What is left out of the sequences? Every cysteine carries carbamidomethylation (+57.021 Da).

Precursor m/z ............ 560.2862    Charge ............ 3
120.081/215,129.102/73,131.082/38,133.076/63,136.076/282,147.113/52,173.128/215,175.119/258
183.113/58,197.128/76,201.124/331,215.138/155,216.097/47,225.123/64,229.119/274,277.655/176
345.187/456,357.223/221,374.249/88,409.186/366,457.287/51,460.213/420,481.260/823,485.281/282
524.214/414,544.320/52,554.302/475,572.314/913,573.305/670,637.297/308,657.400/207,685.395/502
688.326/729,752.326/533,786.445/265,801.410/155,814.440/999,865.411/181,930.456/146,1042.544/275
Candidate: RTVQSLEIDLDSM[Oxidation]R
Probability correct: 99%
Formula: C68H119N21O26S
Precursor mass error: +0.7 ppm
Intensity explained: 78%
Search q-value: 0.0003
Source protein: Keratin, type I cytoskeletal 18 (KRT18, P05783)
Residues: 301-314
Order not fixed by the main ion series: R1-V3, S12-M13
Assignments:
* 173.128 = int TV-CO
* 175.119 = y1
* 183.113 = int TV-H2O
* 201.124 = int TV
* 216.097 = int QS
* 229.119 = int ID
* 277.655 = b5-H2O^2
* 345.187 = y3-CH4SO
* 357.223 = b3
* 409.186 = y3
* 457.287 = a4
* 460.213 = y4-CH4SO
* 485.281 = b4
* 524.214 = y4
* 544.320 = a5
* 554.302 = b5-H2O
* 572.314 = b5
* 637.297 = y5
* 657.400 = a6
* 685.395 = b6
* 688.326 = y6-CH4SO
* 752.326 = y6
* 786.445 = a7
* 801.410 = y7-CH4SO
* 814.440 = b7
* 865.411 = y7
* 930.456 = y8-CH4SO
* 1042.544 = b9

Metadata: The specimen is from Homo sapiens. Proteolysis: trypsin. Peptides were fragmented with HCD and the spectra were recorded on Q Exactive.